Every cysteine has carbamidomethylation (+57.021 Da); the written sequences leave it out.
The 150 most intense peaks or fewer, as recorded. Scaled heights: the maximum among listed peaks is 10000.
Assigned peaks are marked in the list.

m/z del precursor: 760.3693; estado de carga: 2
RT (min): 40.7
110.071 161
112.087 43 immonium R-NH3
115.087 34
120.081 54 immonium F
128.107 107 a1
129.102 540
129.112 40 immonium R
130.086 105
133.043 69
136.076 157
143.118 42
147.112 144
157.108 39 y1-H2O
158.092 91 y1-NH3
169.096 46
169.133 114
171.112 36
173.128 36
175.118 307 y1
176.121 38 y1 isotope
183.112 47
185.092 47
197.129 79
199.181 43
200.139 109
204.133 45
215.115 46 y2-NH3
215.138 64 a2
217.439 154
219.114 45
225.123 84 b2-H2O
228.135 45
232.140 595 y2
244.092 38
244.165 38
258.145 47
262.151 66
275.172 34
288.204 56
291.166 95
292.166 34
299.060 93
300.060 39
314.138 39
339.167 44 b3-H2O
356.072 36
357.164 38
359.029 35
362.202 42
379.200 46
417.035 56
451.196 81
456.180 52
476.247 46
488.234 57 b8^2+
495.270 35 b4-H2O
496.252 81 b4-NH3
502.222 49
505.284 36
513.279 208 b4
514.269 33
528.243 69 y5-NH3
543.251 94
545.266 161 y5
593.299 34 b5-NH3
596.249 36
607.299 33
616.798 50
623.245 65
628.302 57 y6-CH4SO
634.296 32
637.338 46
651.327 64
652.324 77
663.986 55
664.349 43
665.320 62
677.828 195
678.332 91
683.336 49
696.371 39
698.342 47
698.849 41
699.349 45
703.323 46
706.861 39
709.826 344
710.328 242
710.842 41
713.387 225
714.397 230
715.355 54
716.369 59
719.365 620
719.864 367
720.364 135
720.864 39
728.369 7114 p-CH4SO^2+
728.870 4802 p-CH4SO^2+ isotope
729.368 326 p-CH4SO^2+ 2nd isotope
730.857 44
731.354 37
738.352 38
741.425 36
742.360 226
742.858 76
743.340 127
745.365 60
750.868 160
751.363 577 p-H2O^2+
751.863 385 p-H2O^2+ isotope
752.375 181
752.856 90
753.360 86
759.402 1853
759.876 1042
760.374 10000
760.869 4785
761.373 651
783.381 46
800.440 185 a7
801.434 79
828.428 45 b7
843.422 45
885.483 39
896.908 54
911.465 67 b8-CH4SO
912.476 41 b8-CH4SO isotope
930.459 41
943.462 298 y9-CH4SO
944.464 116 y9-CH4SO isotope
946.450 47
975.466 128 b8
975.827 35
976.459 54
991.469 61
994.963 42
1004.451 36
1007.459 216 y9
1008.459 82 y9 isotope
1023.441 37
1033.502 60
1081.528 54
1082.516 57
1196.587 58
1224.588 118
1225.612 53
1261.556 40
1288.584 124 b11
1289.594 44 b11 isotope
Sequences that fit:
* (ac)-LSNRPAFM(ox)PSEGR [35%]
Measured neutral mass: 1518.724 Da

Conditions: Sample source (organism): Mus musculus. Recorded for this sample: strain: C57BL/6; material: jejunum enterocytes. Digest: trypsin. Fragmentation used: HCD.